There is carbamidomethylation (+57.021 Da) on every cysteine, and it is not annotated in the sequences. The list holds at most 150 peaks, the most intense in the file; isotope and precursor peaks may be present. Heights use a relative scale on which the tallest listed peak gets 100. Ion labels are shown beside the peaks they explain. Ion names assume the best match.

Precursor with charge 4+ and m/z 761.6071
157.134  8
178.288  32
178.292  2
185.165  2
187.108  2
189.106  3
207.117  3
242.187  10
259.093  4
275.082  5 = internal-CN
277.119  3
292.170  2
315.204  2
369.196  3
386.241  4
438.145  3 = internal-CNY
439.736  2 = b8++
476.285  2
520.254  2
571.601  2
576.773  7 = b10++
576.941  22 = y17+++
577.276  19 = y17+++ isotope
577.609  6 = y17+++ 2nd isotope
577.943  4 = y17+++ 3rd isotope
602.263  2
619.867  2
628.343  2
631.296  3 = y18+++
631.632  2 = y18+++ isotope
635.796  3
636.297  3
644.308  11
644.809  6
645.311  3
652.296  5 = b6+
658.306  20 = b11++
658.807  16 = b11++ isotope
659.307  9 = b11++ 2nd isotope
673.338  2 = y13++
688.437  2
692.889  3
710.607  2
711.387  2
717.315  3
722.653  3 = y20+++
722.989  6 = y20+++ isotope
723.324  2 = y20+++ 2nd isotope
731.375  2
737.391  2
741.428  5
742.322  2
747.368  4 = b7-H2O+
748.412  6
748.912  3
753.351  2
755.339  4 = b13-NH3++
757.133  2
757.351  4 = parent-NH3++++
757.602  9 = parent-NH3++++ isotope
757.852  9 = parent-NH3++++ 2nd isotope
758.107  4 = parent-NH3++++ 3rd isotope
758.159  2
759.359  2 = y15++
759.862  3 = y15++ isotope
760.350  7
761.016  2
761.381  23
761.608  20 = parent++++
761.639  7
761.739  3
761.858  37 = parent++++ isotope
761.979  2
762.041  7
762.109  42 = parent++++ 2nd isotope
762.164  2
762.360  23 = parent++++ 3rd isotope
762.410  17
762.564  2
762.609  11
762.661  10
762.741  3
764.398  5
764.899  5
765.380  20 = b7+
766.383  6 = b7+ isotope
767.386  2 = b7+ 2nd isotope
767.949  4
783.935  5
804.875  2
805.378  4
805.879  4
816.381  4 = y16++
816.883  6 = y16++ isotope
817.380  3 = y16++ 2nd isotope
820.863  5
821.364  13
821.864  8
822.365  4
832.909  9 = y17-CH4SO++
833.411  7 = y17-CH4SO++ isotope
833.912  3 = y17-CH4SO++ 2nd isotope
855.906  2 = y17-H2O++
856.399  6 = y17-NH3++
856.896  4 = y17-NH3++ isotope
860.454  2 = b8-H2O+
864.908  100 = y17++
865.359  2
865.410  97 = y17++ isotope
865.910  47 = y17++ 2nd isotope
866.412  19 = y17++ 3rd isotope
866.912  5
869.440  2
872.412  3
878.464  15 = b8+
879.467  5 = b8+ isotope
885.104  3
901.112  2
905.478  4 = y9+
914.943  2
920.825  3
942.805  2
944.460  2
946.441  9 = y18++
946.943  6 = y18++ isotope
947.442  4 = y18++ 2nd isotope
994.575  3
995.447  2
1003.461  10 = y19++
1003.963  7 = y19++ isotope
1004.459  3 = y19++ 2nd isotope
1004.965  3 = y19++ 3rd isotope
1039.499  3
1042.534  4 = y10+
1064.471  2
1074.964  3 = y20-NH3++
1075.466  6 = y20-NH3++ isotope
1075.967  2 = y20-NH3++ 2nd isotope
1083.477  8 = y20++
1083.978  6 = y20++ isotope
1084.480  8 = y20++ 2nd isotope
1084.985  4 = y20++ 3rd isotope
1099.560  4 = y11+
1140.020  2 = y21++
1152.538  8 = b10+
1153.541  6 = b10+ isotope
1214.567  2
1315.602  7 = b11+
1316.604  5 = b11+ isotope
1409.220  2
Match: SGKYDTIICNYPNGDM[+15.9949]VGHTGVMEAAVK (0.90)
Modifications: oxidation on M16
Theoretical neutral mass: 3042.3885 Da
Error: +3.5 ppm
Matched intensity: 69%
Cleavages seen: 12 of 27
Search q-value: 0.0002
Protein's organism: Escherichia coli
Stretches of unproven order: S1-T6, G14-D15, M16-V17, T20-K28

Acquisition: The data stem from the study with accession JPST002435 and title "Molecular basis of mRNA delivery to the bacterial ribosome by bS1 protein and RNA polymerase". The biological source of the sample is Escherichia coli. Sample conditions: fraction: peptide SEC fraction 7. Digest: trypsin. Fragmentation was carried out by HCD, with Orbitrap Fusion Lumos as the instrument.